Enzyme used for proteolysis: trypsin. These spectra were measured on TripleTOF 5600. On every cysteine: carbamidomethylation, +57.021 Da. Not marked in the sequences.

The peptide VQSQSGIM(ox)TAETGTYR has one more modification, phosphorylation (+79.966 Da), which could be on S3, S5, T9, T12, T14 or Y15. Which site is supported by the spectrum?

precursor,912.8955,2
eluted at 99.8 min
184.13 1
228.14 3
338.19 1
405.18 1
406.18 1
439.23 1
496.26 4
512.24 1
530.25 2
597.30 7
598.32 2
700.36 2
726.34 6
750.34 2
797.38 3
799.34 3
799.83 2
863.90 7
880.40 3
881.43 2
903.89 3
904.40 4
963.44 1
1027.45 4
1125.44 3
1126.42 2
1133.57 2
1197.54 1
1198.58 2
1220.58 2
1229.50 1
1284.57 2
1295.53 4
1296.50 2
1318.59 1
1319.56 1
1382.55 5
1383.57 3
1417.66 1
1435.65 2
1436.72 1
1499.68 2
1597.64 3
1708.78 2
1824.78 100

Result: site T9, VQSQSGIM(ox)T(ph)AETGTYR. Ion(s) y5 at 597.30, y6 at 726.34 and y7 at 797.38: match for T9, no match for T12. T9 accounts for b7 at 700.36, y9 at 1125.44 and y11 at 1295.53, which S5 cannot do. On the basis of y4 at 496.26, y5 at 597.30 and y6 at 726.34, the site that fits is T9, not T14.

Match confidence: high, 99%
Labelled peaks: y2 (338.19); y3 (439.23); y4 (496.26); b5-H2O (512.24); b5 (530.25); y5 (597.30); b7 (700.36); y6 (726.34); y14-H3PO4++ (750.34); y7 (797.38); y14++ (799.34); p-H3PO4++ (863.90); y8-H3PO4 (880.40); p-H2O++ (903.89); y9-H3PO4 (1027.45); y9 (1125.44); y11-H3PO4 (1197.54); y12-H3PO4 (1284.57); y11 (1295.53); y12 (1382.55); y14-H3PO4 (1499.68); y14 (1597.64); p (1824.78)